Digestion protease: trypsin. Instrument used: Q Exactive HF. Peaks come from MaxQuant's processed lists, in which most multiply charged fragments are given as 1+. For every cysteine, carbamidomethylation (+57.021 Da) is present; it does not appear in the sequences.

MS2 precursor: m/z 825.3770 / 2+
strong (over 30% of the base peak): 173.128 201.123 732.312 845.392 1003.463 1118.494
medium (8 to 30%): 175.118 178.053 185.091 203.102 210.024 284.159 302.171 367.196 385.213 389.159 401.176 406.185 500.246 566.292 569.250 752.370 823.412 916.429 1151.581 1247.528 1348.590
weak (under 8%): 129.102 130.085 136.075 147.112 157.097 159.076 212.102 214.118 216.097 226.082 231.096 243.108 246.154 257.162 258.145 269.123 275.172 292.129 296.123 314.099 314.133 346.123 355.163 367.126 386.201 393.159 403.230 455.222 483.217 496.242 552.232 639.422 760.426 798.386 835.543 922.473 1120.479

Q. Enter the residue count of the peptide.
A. The peptide has 14 residues.

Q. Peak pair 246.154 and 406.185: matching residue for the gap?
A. The difference is 160.031, which corresponds to cysteine (C) with carbamidomethylation, residue mass 160.031.

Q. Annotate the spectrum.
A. 175.118 -> y_1 +R | 246.154 -> y_2 +A | 406.185 -> y_3 +C | 569.250 -> y_4 +Y | 732.312 -> y_5 +Y | 845.392 -> y_6 +I | 916.429 -> y_7 +A | 1348.590 -> y_11 | 201.123 -> b_2 +SL | 302.171 -> b_3 +T | 389.159 -> y_3-NH3 | 500.246 -> y_8-H2O^2 | 284.159 -> b_3-H2O | 173.128 -> a_2 | 346.123 -> int(EDT) | 136.075 -> imm(Y)

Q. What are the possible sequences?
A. SLTSEDTAIYYCAR, 85%; or SLTSEDTALYYCAR, 15%
Mass alone cannot separate the I and L versions.

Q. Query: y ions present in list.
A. y1, y2, y3, y4, y5, y6, y7 and y11.